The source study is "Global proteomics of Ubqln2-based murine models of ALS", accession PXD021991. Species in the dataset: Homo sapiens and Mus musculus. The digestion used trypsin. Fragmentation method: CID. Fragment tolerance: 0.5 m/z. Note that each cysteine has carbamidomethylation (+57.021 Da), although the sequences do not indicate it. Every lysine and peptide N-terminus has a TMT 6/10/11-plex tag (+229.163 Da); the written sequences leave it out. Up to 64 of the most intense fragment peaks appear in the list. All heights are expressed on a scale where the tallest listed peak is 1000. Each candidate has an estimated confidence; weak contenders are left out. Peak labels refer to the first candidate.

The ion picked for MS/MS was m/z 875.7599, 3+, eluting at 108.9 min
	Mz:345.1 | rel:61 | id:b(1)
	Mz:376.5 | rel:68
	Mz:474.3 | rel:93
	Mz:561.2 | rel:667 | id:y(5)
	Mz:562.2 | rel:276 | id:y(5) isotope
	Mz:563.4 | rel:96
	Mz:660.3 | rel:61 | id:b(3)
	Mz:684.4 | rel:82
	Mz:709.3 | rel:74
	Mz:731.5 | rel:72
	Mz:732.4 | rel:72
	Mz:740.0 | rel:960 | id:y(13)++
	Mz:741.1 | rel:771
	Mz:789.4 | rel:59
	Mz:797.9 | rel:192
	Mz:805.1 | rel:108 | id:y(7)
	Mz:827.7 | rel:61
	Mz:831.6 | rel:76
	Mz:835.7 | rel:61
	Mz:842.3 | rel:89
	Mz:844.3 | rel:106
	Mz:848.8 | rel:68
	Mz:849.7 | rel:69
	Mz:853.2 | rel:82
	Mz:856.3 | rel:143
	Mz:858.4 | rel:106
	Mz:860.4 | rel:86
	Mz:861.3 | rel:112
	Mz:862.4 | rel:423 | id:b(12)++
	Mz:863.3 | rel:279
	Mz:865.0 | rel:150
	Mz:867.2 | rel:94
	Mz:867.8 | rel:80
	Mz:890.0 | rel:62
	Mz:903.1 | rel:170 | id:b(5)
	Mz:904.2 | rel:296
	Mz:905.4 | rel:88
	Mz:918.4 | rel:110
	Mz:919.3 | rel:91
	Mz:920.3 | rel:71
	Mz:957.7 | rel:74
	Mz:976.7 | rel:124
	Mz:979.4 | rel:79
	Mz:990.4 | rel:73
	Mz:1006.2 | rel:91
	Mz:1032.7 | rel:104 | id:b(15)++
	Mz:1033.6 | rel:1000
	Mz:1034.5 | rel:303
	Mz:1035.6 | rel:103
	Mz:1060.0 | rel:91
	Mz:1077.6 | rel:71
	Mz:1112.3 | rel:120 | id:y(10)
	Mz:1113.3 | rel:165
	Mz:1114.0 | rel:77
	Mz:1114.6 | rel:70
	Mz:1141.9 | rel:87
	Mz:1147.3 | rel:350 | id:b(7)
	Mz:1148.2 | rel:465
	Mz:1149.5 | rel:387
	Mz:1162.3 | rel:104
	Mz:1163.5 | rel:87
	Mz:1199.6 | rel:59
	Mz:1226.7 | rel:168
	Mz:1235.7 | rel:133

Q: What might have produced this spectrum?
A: DEWQDEDLPRPLPEDTGVER
Confidence: confident, 99%

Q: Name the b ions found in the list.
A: b1, b3, b5, b7, b12 and b15.

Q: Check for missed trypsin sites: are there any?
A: No missed sites.